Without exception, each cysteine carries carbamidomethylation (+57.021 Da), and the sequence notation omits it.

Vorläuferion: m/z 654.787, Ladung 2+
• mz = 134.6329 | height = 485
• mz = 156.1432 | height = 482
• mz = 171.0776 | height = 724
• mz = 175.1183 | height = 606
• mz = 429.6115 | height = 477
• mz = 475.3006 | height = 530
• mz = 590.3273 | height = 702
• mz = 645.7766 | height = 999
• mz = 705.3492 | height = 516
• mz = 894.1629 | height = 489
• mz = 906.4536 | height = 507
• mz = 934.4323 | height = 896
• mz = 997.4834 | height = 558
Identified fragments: 175.1183: y1 +R | 475.3006: y4 +ATK | 590.3273: y5 +D | 705.3492: y6 +D | 934.4323: y8 +DN | 645.7766: prec-H2O++
Peptide matches:
1) EGSTDNDDATKR, high, 90%
Molecular formula: C49H81N17O25
Calculated mass: 1307.5590 Da
Protein's organism: Homo sapiens
Residues the ladder does not order: E1-T4, D5-N6, A9-K11

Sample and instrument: The specimen is from Homo sapiens. Recorded for this sample: run type: fraction series; material: kidney cortex biopsy, pooled; fraction: gel slice 06. Protein cleavage by trypsin. Acquisition instrument: Q Exactive HF.